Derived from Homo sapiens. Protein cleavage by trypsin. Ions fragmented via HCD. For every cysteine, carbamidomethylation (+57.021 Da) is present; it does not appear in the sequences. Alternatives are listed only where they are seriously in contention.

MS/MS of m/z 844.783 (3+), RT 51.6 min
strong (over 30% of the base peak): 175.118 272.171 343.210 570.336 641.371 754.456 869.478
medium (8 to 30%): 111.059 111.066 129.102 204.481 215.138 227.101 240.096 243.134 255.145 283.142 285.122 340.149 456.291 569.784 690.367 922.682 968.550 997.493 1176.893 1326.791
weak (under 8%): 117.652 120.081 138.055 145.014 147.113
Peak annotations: 175.118 -> y1, 215.138 -> int LE-CO, 227.101 -> int PE, 240.096 -> b2-H2O, 243.134 -> int LE, 255.145 -> y2-NH3, 272.171 -> y2, 343.210 -> y3, 456.291 -> y4, 570.336 -> y5, 641.371 -> y6, 754.456 -> y7, 869.478 -> y8, 968.550 -> y9
ID: EQLEAAKPEPVIEEVDLANLAPR via the M+1 peak
Match confidence: 90%
Mods: none
Elemental formula: C111H183N29O38
Monoisotopic mass: 2530.3279 Da
Intensity explained: 73%
Backbone bonds with an ion: 9 of 22
Protein match: Coiled-coil domain-containing protein 12 (CCDC12, Q8WUD4)
Precursor neutral mass: 2531.327 Da (M+1 peak)
Stretches of unproven order: E1-E14